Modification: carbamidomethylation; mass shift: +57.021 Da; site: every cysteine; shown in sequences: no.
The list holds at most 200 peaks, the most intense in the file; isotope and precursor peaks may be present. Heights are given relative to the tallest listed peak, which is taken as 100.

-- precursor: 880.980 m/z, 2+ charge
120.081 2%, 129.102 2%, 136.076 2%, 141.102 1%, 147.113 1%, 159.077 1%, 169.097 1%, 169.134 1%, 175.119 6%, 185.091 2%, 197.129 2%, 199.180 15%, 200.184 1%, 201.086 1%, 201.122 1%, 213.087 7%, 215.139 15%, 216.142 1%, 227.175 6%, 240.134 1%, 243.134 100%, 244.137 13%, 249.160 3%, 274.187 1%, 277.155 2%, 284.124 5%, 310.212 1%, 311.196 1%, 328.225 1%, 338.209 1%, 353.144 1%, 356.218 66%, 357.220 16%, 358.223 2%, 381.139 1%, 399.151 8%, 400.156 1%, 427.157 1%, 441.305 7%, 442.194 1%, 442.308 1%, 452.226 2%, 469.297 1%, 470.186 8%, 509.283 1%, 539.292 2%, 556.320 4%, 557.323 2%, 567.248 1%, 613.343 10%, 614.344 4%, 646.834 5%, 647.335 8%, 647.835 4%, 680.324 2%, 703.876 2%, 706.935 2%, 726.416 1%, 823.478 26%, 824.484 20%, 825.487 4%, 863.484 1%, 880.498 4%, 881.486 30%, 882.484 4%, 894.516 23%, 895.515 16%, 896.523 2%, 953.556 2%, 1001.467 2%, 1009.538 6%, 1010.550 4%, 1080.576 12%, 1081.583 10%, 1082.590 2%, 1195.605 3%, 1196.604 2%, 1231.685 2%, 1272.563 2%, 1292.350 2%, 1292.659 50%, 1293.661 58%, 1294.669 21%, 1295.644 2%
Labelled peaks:
| m/z | ion |
|---|---|
| 175.119 | y1 |
| 274.187 | y2 |
| 556.320 | y5 |
| 613.343 | y6 |
| 823.478 | y8 |
| 894.516 | y9 |
| 1009.538 | y10 |
| 1080.576 | y11 |
| 1195.605 | y12 |
| 1292.659 | y13 |
| 646.834 | y13 2+ |
| 243.134 | b2 |
| 356.218 | b3 |
| 469.297 | b4 |
| 539.292 | y5-NH3 |
| 338.209 | b3-H2O |
| 215.139 | a2 |
| 328.225 | a3 |
| 441.305 | a4 |
| 141.102 | internal-AP-CO |
| 169.097 | internal-AP |
| 185.091 | internal-PD-CO |
| 199.180 | internal-LI-CO |
| 213.087 | internal-PD |
| 227.175 | internal-LI |
| 284.124 | internal-PDA |
| 399.151 | internal-PDAD |
| 470.186 | internal-PDADA |
| 567.248 | internal-PDADAP |
| 200.184 | internal-LI-CO iso1 |
| 216.142 | a2 iso1 |
| 244.137 | b2 iso1 |
| 357.220 | b3 iso1 |
| 358.223 | b3 iso2 |
| 400.156 | internal-PDAD iso1 |
| 442.308 | a4 iso1 |
| 557.323 | y5 iso1 |
| 614.344 | y6 iso1 |
| 824.484 | y8 iso1 |
| 825.487 | y8 iso2 |
| 895.515 | y9 iso1 |
| 896.523 | y9 iso2 |
| 1010.550 | y10 iso1 |
| 1081.583 | y11 iso1 |
| 1082.590 | y11 iso2 |
| 1196.604 | y12 iso1 |
| 1293.661 | y13 iso1 |
| 1294.669 | y13 iso2 |
Top hit: LELIPDADAPLGPGQVR
How sure: confident, 99%
Modifications: none | Chemical formula: C78H129N21O25 | Explained intensity: 86% | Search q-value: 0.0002 | Species: Mycobacterium tuberculosis | Observed mass: 1759.945 Da

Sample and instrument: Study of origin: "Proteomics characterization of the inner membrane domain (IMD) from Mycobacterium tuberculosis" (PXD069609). Sample source (organism): Mycobacterium tuberculosis TBR27. Cleavage enzyme: trypsin. Acquisition was done on Q Exactive.